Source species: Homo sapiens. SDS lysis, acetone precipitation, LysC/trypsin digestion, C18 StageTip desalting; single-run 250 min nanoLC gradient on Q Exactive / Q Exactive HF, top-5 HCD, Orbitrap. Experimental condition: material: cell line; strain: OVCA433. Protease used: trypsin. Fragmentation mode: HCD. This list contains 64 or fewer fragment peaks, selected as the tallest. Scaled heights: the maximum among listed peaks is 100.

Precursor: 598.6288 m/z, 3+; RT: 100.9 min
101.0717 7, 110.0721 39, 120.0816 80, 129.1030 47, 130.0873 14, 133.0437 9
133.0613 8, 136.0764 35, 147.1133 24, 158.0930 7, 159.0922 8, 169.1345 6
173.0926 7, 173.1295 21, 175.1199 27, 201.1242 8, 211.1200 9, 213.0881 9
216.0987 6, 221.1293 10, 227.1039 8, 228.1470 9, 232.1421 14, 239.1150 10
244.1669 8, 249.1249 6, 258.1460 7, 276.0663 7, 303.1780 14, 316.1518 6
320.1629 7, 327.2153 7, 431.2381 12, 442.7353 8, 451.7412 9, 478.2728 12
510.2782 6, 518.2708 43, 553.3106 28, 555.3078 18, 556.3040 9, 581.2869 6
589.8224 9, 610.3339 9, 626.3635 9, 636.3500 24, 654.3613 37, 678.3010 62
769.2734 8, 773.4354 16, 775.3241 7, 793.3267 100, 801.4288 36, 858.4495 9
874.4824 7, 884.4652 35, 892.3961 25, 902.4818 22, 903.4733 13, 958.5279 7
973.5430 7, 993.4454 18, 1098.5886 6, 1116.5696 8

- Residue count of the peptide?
  The peptide has 16 residues.

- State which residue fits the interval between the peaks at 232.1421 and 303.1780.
  Observed 71.0359, residue mass 71.0371, matched to alanine (A).

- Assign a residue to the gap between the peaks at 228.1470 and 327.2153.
  Between the peaks lies a gap of 99.0683, matching valine (V), for which the residue mass is 99.0684.

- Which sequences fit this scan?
  ARVPQ[Deamidated]TFTVDC[Carbamidomethyl]SQAGR
Confidence in the match: high, 99%

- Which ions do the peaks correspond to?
  101.0717 -> immonium Q, 120.0816 -> immonium F, 133.0437 -> immonium C(cam), 158.0930 -> y1-NH3, 173.1295 -> TV-CO internal, 175.1199 -> y1, 201.1242 -> TV internal, 211.1200 -> b2-NH3, 216.0987 -> SQ internal, 221.1293 -> TF-CO internal, 227.1039 -> PQ[Deamidated] internal, 228.1470 -> b2, 232.1421 -> y2, 249.1249 -> TF internal, 276.0663 -> DC[Carbamidomethyl] internal, 303.1780 -> y3, 316.1518 -> TVD internal, 327.2153 -> b3, 431.2381 -> y4, 442.7353 -> b8-H2O^2+, 451.7412 -> b8^2+, 518.2708 -> y5, 553.3106 -> b5, 626.3635 -> a6, 636.3500 -> b6-H2O, 654.3613 -> b6, 678.3010 -> y6, 773.4354 -> a7, 775.3241 -> y7-H2O, 793.3267 -> y7, 801.4288 -> b7, 874.4824 -> a8, 884.4652 -> b8-H2O, 892.3961 -> y8, 902.4818 -> b8, 993.4454 -> y9, 1116.5696 -> b10

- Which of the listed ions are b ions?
  b2, b3, b5, b6, b7, b8 and b10.

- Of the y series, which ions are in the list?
  y1, y2, y3, y4, y5, y6, y7, y8 and y9.